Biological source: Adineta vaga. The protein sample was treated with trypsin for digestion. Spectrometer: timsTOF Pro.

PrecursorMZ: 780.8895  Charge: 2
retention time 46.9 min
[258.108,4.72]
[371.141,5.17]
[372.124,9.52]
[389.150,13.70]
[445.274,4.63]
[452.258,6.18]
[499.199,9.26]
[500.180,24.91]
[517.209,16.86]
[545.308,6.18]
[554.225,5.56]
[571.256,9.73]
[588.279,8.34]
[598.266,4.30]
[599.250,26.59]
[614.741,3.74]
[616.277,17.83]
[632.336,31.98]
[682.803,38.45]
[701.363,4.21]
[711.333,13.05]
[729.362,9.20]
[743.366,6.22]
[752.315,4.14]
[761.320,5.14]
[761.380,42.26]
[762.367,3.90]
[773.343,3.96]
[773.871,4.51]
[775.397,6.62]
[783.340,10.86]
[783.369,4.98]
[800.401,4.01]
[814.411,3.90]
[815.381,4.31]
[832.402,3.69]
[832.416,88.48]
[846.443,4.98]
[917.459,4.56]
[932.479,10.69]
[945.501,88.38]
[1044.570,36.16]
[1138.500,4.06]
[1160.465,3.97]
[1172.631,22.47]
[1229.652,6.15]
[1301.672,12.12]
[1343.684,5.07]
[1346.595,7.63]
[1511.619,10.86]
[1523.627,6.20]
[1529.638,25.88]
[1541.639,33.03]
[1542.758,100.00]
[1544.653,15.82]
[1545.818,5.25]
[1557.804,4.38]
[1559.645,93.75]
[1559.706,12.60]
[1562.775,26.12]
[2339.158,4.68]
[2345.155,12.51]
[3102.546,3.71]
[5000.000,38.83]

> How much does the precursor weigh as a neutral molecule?
1559.764 Da, which is the difference m/z − 1.00728 multiplied by 2.

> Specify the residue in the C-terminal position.
R, that is, arginine.

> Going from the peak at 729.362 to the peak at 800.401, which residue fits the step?
Here the gap is 71.039, a match for alanine (A) with its residue mass of 71.037.

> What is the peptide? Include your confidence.
QMEQVLAESEQIR (99%)

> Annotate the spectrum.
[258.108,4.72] [int EQ]
[371.141,5.17] [b3-H2O]
[372.124,9.52] [b3-NH3]
[389.150,13.70] [b3]
[445.274,4.63] [none]
[452.258,6.18] [none]
[499.199,9.26] [b4-H2O]
[500.180,24.91] [b4-NH3]
[517.209,16.86] [b4]
[545.308,6.18] [y4]
[554.225,5.56] [none]
[571.256,9.73] [none]
[588.279,8.34] [a5]
[598.266,4.30] [b5-H2O]
[599.250,26.59] [b5-NH3]
[614.741,3.74] [none]
[616.277,17.83] [b5]
[632.336,31.98] [y5]
[682.803,38.45] [none]
[701.363,4.21] [a6]
[711.333,13.05] [none]
[729.362,9.20] [b6]
[743.366,6.22] [y6-H2O]
[752.315,4.14] [none]
[761.320,5.14] [none]
[761.380,42.26] [y6]
[762.367,3.90] [none]
[773.343,3.96] [none]
[773.871,4.51] [none]
[775.397,6.62] [none]
[783.340,10.86] [none]
[783.369,4.98] [b7-NH3]
[800.401,4.01] [b7]
[814.411,3.90] [y7-H2O]
[815.381,4.31] [none]
[832.402,3.69] [none]
[832.416,88.48] [y7]
[846.443,4.98] [none]
[917.459,4.56] [none]
[932.479,10.69] [none]
[945.501,88.38] [y8]
[1044.570,36.16] [y9]
[1138.500,4.06] [none]
[1160.465,3.97] [none]
[1172.631,22.47] [y10]
[1229.652,6.15] [none]
[1301.672,12.12] [y11]
[1343.684,5.07] [none]
[1346.595,7.63] [none]
[1511.619,10.86] [none]
[1523.627,6.20] [none]
[1529.638,25.88] [none]
[1541.639,33.03] [none]
[1542.758,100.00] [none]
[1544.653,15.82] [none]
[1545.818,5.25] [none]
[1557.804,4.38] [none]
[1559.645,93.75] [none]
[1559.706,12.60] [none]
[1562.775,26.12] [none]
[2339.158,4.68] [none]
[2345.155,12.51] [none]
[3102.546,3.71] [none]
[5000.000,38.83] [none]

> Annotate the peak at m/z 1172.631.
The peak at m/z 1172.631 belongs to y10, i.e. the last 10 residues (QVLAESEQIR), charge 1+.

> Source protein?
AAA+ ATPase domain-containing protein (XAT740_LOCUS13847, A0A814HN76, Adineta ricciae), residues 285 to 297 (other genes whose proteins hold it: 15).

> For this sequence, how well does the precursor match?
Error in ppm: +2.0 (calculated m/z 780.8880).

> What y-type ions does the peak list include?
y4, y5, y6, y7, y8, y9, y10 and y11.